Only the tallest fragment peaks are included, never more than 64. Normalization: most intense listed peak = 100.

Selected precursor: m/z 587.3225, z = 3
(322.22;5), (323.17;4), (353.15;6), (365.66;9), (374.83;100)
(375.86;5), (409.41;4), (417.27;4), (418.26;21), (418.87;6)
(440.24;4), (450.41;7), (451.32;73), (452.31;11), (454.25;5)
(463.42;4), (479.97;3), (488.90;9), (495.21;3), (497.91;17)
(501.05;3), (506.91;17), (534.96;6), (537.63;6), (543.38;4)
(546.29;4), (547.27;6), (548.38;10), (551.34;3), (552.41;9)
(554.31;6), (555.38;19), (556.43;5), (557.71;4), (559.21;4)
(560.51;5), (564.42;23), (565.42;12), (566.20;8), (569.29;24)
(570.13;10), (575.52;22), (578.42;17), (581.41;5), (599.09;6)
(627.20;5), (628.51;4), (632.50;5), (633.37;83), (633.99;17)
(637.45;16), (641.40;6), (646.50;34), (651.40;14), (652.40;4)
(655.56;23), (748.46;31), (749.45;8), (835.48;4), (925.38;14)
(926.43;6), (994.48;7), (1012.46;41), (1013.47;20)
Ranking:
#1 LQHGSTETASPSIK(tmtpro), probability 99%
Molecular formula: C69[13C]7H127N19[15N]2O26
Precursor error: +1.1 ppm
Bonds covered: 6 of 13
Source protein: Neuron navigator 1 (NAV1, Q8NEY1)
Protein positions: 1256-1269
Observed mass: 1758.946 Da
Residues the ladder does not order: L1-T6, E7-A9
Fragment matches:
(322.22;5) ?, (323.17;4) ?, (353.15;6) ?, (365.66;9) ?, (374.83;100) y4 2+
(375.86;5) ?, (409.41;4) ?, (417.27;4) ?, (418.26;21) y5 2+ or b4-H2O, (418.87;6) ?
(440.24;4) ?, (450.41;7) ?, (451.32;73) y1, (452.31;11) y1 isotope, (454.25;5) ?
(463.42;4) ?, (479.97;3) ?, (488.90;9) ?, (495.21;3) ?, (497.91;17) b10-H2O 2+
(501.05;3) ?, (506.91;17) b10 2+, (534.96;6) ?, (537.63;6) ?, (543.38;4) ?
(546.29;4) ?, (547.27;6) ?, (548.38;10) ?, (551.34;3) ?, (552.41;9) ?
(554.31;6) ?, (555.38;19) b11 2+, (556.43;5) ?, (557.71;4) ?, (559.21;4) ?
(560.51;5) ?, (564.42;23) y2, (565.42;12) ?, (566.20;8) ?, (569.29;24) y8 2+
(570.13;10) ?, (575.52;22) ?, (578.42;17) ?, (581.41;5) ?, (599.09;6) ?
(627.20;5) ?, (628.51;4) ?, (632.50;5) ?, (633.37;83) y3-H2O, (633.99;17) ?
(637.45;16) ?, (641.40;6) ?, (646.50;34) b13-H2O 2+, (651.40;14) y3, (652.40;4) y3 isotope
(655.56;23) b13 2+, (748.46;31) y4, (749.45;8) y4 isotope, (835.48;4) y5, (925.38;14) b9
(926.43;6) b9 isotope, (994.48;7) b10-H2O, (1012.46;41) b10, (1013.47;20) b10 isotope

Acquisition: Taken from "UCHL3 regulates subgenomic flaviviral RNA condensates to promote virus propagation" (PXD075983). This one is from Homo sapiens. Experimental condition: strain: HEK293; material: streptavidin pulldown of cell lysate; extract: biotinylated proteins (BASU proximity labelling, streptavidin enrichment); mixed conditions: ZIKV sfRNA-BoxB or control RNA motif, Zika virus or mock infection. The protease here was trypsin. Instrument = Q Exactive HF; fragmentation = CID. Fragment tolerance: 0.5 m/z.